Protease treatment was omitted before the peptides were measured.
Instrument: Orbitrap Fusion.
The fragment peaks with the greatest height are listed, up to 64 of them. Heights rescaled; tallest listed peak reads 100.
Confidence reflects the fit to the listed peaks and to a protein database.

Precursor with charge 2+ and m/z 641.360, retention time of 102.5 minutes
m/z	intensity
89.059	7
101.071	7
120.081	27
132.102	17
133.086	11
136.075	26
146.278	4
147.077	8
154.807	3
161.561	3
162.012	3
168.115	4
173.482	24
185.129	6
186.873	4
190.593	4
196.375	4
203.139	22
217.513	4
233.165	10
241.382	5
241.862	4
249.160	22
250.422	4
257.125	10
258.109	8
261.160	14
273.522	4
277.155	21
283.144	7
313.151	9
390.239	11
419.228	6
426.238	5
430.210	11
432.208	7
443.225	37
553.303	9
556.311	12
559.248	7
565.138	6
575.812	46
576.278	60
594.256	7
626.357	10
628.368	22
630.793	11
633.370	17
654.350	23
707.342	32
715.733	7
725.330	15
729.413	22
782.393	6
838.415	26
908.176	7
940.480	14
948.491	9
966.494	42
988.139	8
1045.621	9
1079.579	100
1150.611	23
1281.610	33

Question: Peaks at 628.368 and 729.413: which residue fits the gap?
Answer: The gap comes to 101.045. The residue that fits is threonine (T), residue mass 101.048.

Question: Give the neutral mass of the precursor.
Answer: It comes to 1280.705 Da, via (m/z − 1.00728) × 2.

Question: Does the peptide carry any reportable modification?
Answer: No reportable modification.

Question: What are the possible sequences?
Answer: YLLYTPSQIAL - 0.99

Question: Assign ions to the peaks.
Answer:
- 101.071: Imm-Q
- 132.102: y1
- 136.075: Imm-Y
- 185.129: y2-H2O
- 203.139: y2
- 249.160: a2
- 277.155: b2
- 313.151: int. PSQ
- 390.239: b3
- 426.238: int. PSQI
- 553.303: b4
- 626.357: a5
- 628.368: y6
- 654.350: b5
- 729.413: y7
- 948.491: b8-H2O
- 966.494: b8
- 1079.579: b9
- 1150.611: b10

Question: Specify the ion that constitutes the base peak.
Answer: What appears at m/z 1079.579 is b9, namely the first 9 residues (YLLYTPSQI), charge 1+.